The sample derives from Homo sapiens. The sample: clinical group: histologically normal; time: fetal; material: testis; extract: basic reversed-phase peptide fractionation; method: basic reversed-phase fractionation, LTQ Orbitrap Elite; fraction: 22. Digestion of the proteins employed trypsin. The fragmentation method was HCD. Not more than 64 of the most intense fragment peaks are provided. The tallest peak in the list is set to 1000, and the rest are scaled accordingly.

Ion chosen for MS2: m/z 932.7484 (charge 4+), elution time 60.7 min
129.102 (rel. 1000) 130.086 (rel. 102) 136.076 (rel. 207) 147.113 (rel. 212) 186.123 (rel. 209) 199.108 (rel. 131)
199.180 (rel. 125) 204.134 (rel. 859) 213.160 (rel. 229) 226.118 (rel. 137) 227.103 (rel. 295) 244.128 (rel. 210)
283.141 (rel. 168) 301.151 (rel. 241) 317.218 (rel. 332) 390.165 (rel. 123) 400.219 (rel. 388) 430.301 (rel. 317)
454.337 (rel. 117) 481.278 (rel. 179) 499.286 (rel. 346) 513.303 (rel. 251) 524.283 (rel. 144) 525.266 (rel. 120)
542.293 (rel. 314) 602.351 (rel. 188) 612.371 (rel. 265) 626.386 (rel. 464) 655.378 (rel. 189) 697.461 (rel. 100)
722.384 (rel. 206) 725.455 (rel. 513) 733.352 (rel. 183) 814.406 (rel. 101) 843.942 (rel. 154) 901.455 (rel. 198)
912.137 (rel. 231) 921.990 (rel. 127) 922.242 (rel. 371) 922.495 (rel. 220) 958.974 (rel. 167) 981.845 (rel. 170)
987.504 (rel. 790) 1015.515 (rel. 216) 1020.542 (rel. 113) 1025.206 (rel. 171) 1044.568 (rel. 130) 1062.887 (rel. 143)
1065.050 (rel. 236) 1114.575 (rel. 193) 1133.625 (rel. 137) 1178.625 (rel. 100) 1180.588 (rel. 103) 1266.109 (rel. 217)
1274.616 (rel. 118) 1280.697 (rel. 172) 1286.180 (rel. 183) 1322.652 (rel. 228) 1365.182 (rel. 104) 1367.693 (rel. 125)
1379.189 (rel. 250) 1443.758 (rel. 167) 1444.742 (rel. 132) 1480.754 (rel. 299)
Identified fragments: y_1 = 147.11 | y_2 = 204.13 | y_3 = 317.22 | y_4 = 430.30 | y_6 = 602.35 | y_9 = 1020.54 | y_10 = 1133.63 | y_11 = 1280.70 | y_12 = 1443.76 | y_12 2+ = 722.38 | y_14 2+ = 843.94 | y_15 2+ = 901.46 | y_16 2+ = 958.97 | y_17 2+ = 1015.52 | y_18 2+ = 1065.05 | y_19 2+ = 1114.58 | y_20 2+ = 1178.63 | y_23 2+ = 1286.18 | y_24 2+ = 1367.69 | y_24 3+ = 912.14 | y_26 2+ = 1480.75 | y_26 3+ = 987.50 | y_27 3+ = 1025.21 | y_28 3+ = 1062.89 | b_5 = 542.29 | b_6 = 655.38 | y_1-H2O = 129.10 | y_1-NH3 = 130.09 | y_2-H2O = 186.12 | b_5-H2O = 524.28 | b_5-NH3 = 525.27 | internal PE-CO = 199.11 | internal VL = 213.16 | internal PE = 227.10 | internal DK = 244.13 | internal GDK = 301.15 | internal PEY = 390.17 | internal GDKV = 400.22 | internal KVLL = 454.34 | imm. Y = 136.08
Candidate sequences:
1. [+43.0058]-VGDKVLLPEYGGTKVVLDDKDYFLFRDGDILGK (almost certain)
PTMs: carbamylation on the N-terminus
Monoisotopic mass: 3726.9509 Da
Precursor error: +3.6 ppm
Share of listed intensity explained: 67%
Backbone bonds with an ion: 21 of 32
Protein: 10 kDa heat shock protein, mitochondrial (HSPE1, P61604)
Location: 67-99
Observed mass: 3726.964 Da
Order not fixed by the main ion series: V1-V5, P8-E9, G11-T13, K20-D21, F25-D27, G28-D29